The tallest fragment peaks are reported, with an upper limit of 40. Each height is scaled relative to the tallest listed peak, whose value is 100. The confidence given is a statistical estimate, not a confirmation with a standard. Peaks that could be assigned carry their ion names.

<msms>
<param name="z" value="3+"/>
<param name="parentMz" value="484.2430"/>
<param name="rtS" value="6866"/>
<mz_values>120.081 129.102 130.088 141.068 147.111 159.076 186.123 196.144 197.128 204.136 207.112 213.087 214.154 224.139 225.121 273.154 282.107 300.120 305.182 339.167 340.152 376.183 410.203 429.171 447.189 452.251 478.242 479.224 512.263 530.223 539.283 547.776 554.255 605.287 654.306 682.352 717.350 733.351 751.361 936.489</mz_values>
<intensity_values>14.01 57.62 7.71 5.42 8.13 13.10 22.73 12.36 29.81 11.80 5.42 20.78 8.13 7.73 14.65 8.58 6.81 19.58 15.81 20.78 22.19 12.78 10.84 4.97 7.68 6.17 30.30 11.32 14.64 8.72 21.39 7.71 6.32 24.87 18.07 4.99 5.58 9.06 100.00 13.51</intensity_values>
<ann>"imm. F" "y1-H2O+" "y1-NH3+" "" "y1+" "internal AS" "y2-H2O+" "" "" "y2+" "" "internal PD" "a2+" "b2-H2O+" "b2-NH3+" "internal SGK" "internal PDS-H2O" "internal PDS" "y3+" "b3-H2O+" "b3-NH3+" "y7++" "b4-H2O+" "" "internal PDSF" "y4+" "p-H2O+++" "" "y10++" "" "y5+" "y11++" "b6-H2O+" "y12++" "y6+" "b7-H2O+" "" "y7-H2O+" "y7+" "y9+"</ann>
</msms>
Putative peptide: QLDASGKPDSFTGK
Estimated confidence: 99%
Alternative assignments: none
PTMs: none
Precursor error: -1.9 ppm
Explained intensity: 87%
Bonds covered: 11 of 13
Protein match: Oxygen-evolving enhancer protein 1-1, chloroplastic (PSBO1, P23321)
Protein positions: 217-230
Species: Arabidopsis thaliana
Measured neutral mass: 1449.707 Da

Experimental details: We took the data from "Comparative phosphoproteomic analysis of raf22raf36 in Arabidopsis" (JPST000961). Sample organism: Arabidopsis thaliana. The study examines how the Raf-like kinases Raf36 and Raf22, which act downstream of SnRK2 kinases, shape abscisic acid (ABA) signalling in Arabidopsis. Phosphoproteomes of wild-type and raf22raf36-1 double mutant plants were compared to find proteins phosphorylated downstream of these kinases. The sample was digested using trypsin. Spectrometer: TripleTOF 5600.